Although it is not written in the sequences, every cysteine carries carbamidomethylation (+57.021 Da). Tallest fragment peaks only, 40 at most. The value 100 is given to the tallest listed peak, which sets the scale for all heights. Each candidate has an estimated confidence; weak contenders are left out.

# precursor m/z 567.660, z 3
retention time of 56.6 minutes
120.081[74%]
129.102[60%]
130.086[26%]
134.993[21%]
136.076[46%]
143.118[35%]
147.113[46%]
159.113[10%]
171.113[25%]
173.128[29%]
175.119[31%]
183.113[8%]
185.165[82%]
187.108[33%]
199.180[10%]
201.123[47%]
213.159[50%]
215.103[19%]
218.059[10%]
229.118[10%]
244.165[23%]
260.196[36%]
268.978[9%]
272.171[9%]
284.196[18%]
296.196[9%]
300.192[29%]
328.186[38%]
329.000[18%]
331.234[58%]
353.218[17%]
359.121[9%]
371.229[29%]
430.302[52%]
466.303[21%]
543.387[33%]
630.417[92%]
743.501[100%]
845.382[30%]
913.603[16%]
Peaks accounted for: 129.102 is y1-H2O, 130.086 is y1-NH3, 143.118 is int(GI-CO), 147.113 is y1, 171.113 is int(GI), 173.128 is int(LS-CO), 183.113 is int(LS-H2O), 185.165 is a2, 187.108 is int(DV-CO), 201.123 is int(LS), 213.159 is b2, 215.103 is int(DV), 218.059 is int(GC), 229.118 is int(LD), 260.196 is y2, 284.196 is int(GIL), 300.192 is a3, 328.186 is b3, 331.234 is y3, 371.229 is int(SGIL), 430.302 is y4, 543.387 is y5, 630.417 is y6, 743.501 is y7, 845.382 is b9, 913.603 is y9
Possible sequences: {"VLDVGCGSGILSIVALK": "99%"}
Mods: only the fixed ones | Calculated monoisotopic mass: 1699.9542 Da | Bonds covered: 11 of 16 | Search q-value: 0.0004 | Precursor neutral mass: 1699.958 Da | Order taken from the database: V1-L2, V4-S8

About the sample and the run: The analysed material came from Roseburia intestinalis L1-82. Mid-exponential cultures; bead-beating lysis, TCA precipitation, SDS-PAGE cut into five slices, in-gel tryptic digestion, C18 ZipTip desalting; nanoLC-MS/MS on Q Exactive; MaxQuant label-free quantification. Proteolysis: trypsin. MS/MS on Q Exactive, fragmentation by HCD.